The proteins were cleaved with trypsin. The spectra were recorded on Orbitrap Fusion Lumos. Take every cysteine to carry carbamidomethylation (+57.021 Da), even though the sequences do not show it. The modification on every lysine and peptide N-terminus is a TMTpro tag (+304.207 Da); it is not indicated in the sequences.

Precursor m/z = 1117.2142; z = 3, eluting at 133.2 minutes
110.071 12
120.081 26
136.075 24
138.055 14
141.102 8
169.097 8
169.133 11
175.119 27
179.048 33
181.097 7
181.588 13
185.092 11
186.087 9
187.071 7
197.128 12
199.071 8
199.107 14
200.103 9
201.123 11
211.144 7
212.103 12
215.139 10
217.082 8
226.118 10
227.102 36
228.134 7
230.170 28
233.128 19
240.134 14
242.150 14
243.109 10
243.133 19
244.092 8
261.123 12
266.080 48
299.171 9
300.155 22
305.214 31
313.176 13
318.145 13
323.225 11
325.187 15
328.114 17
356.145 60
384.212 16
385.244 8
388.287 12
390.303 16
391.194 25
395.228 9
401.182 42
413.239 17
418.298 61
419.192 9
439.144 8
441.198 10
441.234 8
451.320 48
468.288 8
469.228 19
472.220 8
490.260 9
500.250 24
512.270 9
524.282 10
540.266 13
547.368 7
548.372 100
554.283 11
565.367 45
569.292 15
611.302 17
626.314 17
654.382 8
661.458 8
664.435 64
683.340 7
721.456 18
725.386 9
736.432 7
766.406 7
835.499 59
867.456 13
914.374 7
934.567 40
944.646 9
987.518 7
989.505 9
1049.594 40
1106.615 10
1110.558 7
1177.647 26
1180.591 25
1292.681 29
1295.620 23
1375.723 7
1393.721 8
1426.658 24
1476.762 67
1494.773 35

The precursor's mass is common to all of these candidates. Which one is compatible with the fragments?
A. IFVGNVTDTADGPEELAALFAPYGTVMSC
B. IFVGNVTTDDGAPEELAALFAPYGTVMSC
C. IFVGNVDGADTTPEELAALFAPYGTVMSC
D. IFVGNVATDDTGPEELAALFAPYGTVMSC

The answer is C, IFVGNVDGADTTPEELAALFAPYGTVMSC.

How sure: very strong
Peak identities:
179.048: y1+
266.080: y2+
914.374: y8+
418.298: b1+
565.367: b2+
664.435: b3+
721.456: b4+
835.499: b5+
934.567: b6+
1049.594: b7+
1106.615: b8+
1177.647: b9+
1292.681: b10+
1393.721: b11+
1494.773: b12+
1375.723: b11-H2O+
1476.762: b12-H2O+
390.303: a1+
244.092: int. DGA
300.155: int. TTP
318.145: int. PYG
356.145: int. PEE
419.192: int. PYGT
469.228: int. PEEL
540.266: int. PEELA
611.302: int. PEELAA
120.081: imm. F
136.075: imm. Y
305.214: whole tag